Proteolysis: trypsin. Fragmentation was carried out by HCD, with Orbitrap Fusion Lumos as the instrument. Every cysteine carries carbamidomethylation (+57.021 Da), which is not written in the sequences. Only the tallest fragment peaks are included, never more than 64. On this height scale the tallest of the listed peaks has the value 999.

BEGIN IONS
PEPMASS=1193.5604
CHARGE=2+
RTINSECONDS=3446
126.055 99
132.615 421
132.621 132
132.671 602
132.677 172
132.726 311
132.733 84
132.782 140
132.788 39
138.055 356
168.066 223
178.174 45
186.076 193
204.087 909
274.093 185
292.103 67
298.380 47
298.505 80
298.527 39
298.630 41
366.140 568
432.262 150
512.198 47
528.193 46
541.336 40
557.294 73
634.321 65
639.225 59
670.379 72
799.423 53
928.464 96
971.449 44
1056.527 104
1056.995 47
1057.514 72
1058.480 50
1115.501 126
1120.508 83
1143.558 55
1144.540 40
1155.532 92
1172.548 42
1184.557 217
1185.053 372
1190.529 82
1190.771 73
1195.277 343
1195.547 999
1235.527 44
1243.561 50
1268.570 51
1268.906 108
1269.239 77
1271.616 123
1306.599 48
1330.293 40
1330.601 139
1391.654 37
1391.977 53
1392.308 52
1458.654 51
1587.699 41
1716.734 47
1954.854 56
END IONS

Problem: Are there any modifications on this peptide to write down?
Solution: Negative.

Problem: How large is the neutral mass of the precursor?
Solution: Neutral mass: 2385.106 Da; formula: (m/z − 1.00728) × 2.

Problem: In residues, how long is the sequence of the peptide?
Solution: A total of 21 residues.

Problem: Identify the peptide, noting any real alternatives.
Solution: KVAELEEEQSQGSSSYSDWVK
Match confidence: firm

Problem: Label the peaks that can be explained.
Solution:
1185.053,prec-NH3²⁺
1184.557,prec-H2O²⁺
432.262,y3
1330.601,y12
1115.501,y10
1271.616,b11
1056.527,b9
928.464,b8
1120.508,b20²⁺
670.379,b6
634.321,y5
1954.854,b18
1143.558,b10
799.423,b7
1458.654,y13
1058.480,y9
1243.561,y11
1716.734,y15
971.449,y8
1587.699,y14
541.336,b5